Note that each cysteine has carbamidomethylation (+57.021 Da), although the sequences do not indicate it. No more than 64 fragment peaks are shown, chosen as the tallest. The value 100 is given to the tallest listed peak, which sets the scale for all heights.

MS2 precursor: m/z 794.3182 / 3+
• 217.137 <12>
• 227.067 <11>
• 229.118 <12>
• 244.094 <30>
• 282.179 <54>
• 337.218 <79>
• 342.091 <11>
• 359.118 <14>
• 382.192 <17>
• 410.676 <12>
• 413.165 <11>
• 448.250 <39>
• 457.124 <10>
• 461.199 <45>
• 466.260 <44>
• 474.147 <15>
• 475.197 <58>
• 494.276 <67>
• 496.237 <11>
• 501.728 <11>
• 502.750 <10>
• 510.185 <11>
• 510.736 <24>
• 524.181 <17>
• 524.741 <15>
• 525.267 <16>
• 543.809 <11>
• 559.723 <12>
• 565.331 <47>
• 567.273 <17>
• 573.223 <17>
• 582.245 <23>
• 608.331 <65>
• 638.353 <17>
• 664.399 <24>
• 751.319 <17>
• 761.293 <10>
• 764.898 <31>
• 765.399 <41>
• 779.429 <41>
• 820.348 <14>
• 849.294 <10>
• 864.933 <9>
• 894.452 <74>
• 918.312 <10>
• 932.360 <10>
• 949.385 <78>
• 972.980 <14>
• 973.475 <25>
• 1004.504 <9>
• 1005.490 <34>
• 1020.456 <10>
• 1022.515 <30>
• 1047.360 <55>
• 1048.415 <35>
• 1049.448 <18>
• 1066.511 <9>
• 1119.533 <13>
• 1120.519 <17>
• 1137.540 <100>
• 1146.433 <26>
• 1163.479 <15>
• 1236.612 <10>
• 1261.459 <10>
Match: LMHNAS(ph)DS(ph)EVDQDDVVEWK(+4)
How sure: high, 99%
Modifications: phosphorylation on S6, phosphorylation on S8 and a SILAC label on K19; Molecular formula: C93H139[2H]4N25O42P2S; Theoretical neutral mass: 2379.9269 Da; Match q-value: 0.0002; From protein: Activity-dependent neuroprotector homeobox protein (ADNP, Q9H2P0); Residues: 948-966; Taxon: Homo sapiens; Precursor neutral mass: 2379.933 Da
Ions assigned:
• 217.137 <12> a_2+
• 227.067 <11> ?
• 229.118 <12> internal-EV
• 244.094 <30> internal-DQ
• 282.179 <54> ?
• 337.218 <79> y_2+
• 342.091 <11> ?
• 359.118 <14> internal-DQD
• 382.192 <17> b_3+
• 410.676 <12> ?
• 413.165 <11> ?
• 448.250 <39> y_3-H2O+
• 457.124 <10> ?
• 461.199 <45> ?
• 466.260 <44> y_3+
• 474.147 <15> internal-DQDD
• 475.197 <58> ?
• 494.276 <67> ?
• 496.237 <11> b_4+
• 501.728 <11> ?
• 502.750 <10> y_8-H2O++
• 510.185 <11> ?
• 510.736 <24> ?
• 524.181 <17> b_9-H3PO4++
• 524.741 <15> ?
• 525.267 <16> ?
• 543.809 <11> ?
• 559.723 <12> ?
• 565.331 <47> y_4+
• 567.273 <17> b_5+
• 573.223 <17> ?
• 582.245 <23> ?
• 608.331 <65> ?
• 638.353 <17> ?
• 664.399 <24> y_5+
• 751.319 <17> b_7-H3PO4+
• 761.293 <10> ?
• 764.898 <31> ?
• 765.399 <41> ?
• 779.429 <41> y_6+
• 820.348 <14> ?
• 849.294 <10> b_7+
• 864.933 <9> ?
• 894.452 <74> y_7+
• 918.312 <10> b_8-H3PO4+
• 932.360 <10> ?
• 949.385 <78> ?
• 972.980 <14> ?
• 973.475 <25> ?
• 1004.504 <9> y_8-H2O+
• 1005.490 <34> y_8-NH3+
• 1020.456 <10> ?
• 1022.515 <30> y_8+
• 1047.360 <55> b_9-H3PO4+
• 1048.415 <35> ?
• 1049.448 <18> ?
• 1066.511 <9> ?
• 1119.533 <13> y_9-H2O+
• 1120.519 <17> y_9-NH3+
• 1137.540 <100> y_9+
• 1146.433 <26> b_10-H3PO4+
• 1163.479 <15> ?
• 1236.612 <10> y_10+
• 1261.459 <10> b_11-H3PO4+

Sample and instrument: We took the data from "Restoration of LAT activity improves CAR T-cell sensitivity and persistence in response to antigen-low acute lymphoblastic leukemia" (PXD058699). This one is from Homo sapiens. Sample details: strain: Jurkat (CD22BBz CAR clone) co-incubated with NALM6; material: cells; time: 15 min co-incubation; extract: phosphopeptides (TiO2 and Fe-NTA enrichment); fraction: high pH fraction 11. Proteolysis was carried out with trypsin. Instrument: Q Exactive HF-X (fragmentation by HCD).